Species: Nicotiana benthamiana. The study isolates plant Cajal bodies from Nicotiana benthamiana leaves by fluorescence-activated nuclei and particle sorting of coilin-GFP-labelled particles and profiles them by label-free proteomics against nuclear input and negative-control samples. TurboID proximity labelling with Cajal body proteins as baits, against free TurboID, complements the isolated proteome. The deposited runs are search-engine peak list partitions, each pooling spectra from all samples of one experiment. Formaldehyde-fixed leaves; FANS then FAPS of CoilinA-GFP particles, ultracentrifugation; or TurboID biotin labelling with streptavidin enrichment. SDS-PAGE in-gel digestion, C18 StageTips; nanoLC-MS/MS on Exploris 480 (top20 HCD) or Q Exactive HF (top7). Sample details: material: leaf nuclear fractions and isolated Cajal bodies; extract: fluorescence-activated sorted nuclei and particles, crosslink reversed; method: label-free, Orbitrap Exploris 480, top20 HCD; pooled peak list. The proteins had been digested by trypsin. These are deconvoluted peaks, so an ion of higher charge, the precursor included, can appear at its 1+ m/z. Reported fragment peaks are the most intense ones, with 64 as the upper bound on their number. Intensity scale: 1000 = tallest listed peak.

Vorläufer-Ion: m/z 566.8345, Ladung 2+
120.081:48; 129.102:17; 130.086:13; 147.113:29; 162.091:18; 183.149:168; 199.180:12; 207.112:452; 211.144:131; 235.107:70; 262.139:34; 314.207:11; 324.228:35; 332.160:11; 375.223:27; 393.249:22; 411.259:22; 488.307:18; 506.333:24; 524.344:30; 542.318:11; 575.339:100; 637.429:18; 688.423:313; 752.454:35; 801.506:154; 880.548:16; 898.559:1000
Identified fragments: 120.081 -> Imm-F | 129.102 -> y1-H2O | 130.086 -> y1-NH3 | 147.113 -> y1 | 183.149 -> internal PL-CO | 207.112 -> a2 | 211.144 -> internal PL | 235.107 -> b2 | 262.139 -> y2 | 314.207 -> internal LLS | 324.228 -> internal PLL | 332.160 -> b3 | 375.223 -> y3 | 411.259 -> internal PLLS | 488.307 -> y4 | 524.344 -> internal PLLSL | 575.339 -> y5 | 637.429 -> internal PLLSLL | 688.423 -> y6 | 801.506 -> y7 | 880.548 -> y8-H2O | 898.559 -> y8
Likeliest peptide: SFPLLSLLDK (moderate) or SFPLLSLIDK (very low)